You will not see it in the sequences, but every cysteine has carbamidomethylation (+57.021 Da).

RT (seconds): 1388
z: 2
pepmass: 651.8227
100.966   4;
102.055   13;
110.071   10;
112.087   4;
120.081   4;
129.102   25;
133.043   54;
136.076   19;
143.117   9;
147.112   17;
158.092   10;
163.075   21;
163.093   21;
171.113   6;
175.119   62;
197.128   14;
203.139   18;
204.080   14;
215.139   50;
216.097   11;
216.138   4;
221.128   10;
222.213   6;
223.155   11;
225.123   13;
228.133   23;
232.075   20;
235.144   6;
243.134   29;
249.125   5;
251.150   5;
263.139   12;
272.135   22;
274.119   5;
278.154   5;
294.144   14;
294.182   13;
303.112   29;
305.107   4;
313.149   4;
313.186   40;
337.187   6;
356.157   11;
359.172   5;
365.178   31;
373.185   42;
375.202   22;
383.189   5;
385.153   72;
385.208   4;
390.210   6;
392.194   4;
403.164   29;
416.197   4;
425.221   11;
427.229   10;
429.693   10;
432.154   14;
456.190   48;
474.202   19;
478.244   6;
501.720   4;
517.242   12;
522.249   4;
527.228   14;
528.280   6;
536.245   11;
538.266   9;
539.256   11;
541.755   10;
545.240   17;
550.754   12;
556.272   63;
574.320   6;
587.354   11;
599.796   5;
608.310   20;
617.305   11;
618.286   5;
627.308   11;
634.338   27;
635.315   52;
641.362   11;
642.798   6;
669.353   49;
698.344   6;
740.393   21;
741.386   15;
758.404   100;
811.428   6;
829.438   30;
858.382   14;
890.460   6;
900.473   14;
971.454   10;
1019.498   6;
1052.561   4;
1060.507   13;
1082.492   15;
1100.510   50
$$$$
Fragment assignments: 102.055 -> a1+ | 133.043 -> C(cam) immonium | 203.139 -> y2+ | 215.139 -> a2+ | 225.123 -> b2-H2O+ | 243.134 -> b2+ | 303.112 -> int CAA | 313.186 -> int PSK | 385.153 -> b3-H2O+ | 403.164 -> b3+ | 416.197 -> int LCAA | 427.229 -> int PSKN | 456.190 -> b4-H2O+ | 474.202 -> b4+ | 517.242 -> a5+ | 522.249 -> y10-NH3++ | 527.228 -> b5-H2O+ | 541.755 -> b10-H2O++ | 545.240 -> b5+ | 550.754 -> b10++ | 556.272 -> int PSKNE | 574.320 -> y5+ | 669.353 -> int PSKNEI | 740.393 -> y7-H2O+ | 741.386 -> y7-NH3+ | 758.404 -> y7+ | 811.428 -> y8-H2O+ | 829.438 -> y8+ | 900.473 -> y9+ | 971.454 -> b9+ | 1060.507 -> y10+ | 1082.492 -> b10-H2O+ | 1100.510 -> b10+
Plausible peptides:
1) ELCAAPSKNEIA | 99%
Modifications: only the fixed ones
Matched intensity: 52%
Taxon: Psylliodes chrysocephalus
Neutral mass: 1301.631 Da
Stretches of unproven order: E1-L2, P6-S7, K8-N9, I11-A12

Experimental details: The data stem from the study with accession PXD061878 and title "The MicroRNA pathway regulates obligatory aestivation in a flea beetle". The biological material was derived from Psylliodes chrysocephalus. Recorded for this sample: material: whole body, adult females (pool of 4). Proteolytic enzyme: trypsin. Precursors were fragmented using HCD; instrument: Q Exactive.